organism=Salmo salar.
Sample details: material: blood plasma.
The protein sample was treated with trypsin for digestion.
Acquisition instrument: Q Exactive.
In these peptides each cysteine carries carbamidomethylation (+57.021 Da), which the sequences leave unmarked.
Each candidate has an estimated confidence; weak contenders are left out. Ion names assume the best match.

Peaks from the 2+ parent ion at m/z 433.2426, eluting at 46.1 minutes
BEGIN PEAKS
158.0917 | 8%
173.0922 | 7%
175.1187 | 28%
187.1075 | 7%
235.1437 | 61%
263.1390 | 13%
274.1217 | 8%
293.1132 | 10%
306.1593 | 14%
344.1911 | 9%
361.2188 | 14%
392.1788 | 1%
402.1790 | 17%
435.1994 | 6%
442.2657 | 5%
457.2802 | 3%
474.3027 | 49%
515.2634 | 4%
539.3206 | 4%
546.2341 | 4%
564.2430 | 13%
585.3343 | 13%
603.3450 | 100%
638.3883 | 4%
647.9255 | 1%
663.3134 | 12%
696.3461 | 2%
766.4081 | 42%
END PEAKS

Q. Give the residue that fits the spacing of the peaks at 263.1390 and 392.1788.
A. Between the peaks lies a gap of 129.0398, matching glutamate (E), for which the residue mass is 129.0426.

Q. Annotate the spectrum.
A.
175.12  y1+ +R
361.22  y3+ +SV
474.30  y4+ +I
603.35  y5+ +E
766.41  y6+ +Y
263.14  b2+ +VY
392.18  b3+ +E
158.09  y1-NH3+
344.19  y3-NH3+
457.28  y4-NH3+
585.33  y5-H2O+
235.14  a2+
187.11  int. SV
293.11  int. YE

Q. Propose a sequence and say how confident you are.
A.
* VYEISVR - 99%

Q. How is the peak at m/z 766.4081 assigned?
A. m/z 766.4081 = y6+; the last 6 residues (YEISVR), charge 1+.

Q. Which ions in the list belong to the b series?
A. b2 and b3.

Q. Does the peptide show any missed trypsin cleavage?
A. Missed cleavages: none.